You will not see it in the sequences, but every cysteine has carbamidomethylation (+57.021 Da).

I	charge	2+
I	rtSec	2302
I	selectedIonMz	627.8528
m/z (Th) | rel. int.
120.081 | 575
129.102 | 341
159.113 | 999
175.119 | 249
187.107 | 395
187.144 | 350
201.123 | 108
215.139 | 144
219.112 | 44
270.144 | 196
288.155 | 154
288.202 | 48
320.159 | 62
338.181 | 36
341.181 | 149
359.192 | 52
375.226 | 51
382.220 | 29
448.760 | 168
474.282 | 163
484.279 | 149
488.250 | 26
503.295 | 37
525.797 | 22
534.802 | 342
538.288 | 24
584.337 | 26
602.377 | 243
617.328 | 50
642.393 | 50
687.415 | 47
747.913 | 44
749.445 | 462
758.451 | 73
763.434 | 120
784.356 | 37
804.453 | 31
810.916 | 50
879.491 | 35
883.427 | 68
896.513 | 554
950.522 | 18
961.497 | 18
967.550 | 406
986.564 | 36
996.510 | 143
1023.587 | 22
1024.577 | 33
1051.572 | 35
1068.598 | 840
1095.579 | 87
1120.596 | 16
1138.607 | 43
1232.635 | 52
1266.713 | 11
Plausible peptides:
* SVTAFFKWLR [0.99]
PTMs: none
Bond coverage: 9 of 9
Protein match: Eukaryotic translation initiation factor 4 gamma 1 (EIF4G1, Q04637)
Species: Homo sapiens
Observed mass: 1253.691 Da
Assigned peaks: a2 at 159.113 | y8 at 1068.598 | immonium F at 120.081 | y6 at 896.513 | y5 at 749.445 | y7 at 967.550 | b2 at 187.107 | y8++ at 534.802 | y1 at 175.119 | y4 at 602.377 | b3-H2O at 270.144 | y6++ at 448.760 | y3 at 474.282 | b3 at 288.155 | b4-H2O at 341.181 | y7++ at 484.279 | internal-VT at 201.123 | internal-TAF at 320.159 | b4 at 359.192 | y5++ at 375.226 | y2 at 288.202 | internal-AF at 219.112 | y6-NH3 at 879.491 | y8-NH3 at 1051.572 | b5-H2O at 488.250 | y9++ at 584.337 | y8-H2O++ at 525.797 | y7-NH3 at 950.522

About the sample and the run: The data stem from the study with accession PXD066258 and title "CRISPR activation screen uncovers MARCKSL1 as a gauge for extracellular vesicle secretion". The analysed material came from Homo sapiens. The proteins underwent trypsin digestion. Fragmentation technique: HCD.